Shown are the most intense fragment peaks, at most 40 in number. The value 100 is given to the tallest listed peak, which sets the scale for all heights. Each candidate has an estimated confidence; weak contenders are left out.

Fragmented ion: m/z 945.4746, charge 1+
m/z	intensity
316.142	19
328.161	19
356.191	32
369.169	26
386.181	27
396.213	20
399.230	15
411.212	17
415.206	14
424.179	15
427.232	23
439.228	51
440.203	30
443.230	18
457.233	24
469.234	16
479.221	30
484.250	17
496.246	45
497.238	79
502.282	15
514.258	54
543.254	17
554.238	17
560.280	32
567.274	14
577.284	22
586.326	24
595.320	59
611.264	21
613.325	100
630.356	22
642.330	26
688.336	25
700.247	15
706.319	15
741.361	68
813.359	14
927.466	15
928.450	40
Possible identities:
1. LNQTGVQW, 70%
2. SVAQAGVQW, 20%
Precursor neutral mass: 944.467 Da
Ions assigned, taking the likeliest candidate: b3 356.191; b4 457.233; b5 514.258; b6 613.325; b4-H2O 439.228; b4-NH3 440.203; b5-H2O 496.246; b5-NH3 497.238; b6-H2O 595.320; prec-H2O 927.466; prec-NH3 928.450

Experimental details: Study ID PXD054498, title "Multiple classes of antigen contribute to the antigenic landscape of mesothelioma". Organism(s): Homo sapiens. Sample details: material: pleural effusion cells; clinical group: epithelioid malignant pleural mesothelioma; extract: HLA class I peptides (W6/32 immunoprecipitation). Enzyme field: none; sample not digested. Measured on Bruker Daltonics timsTOF series.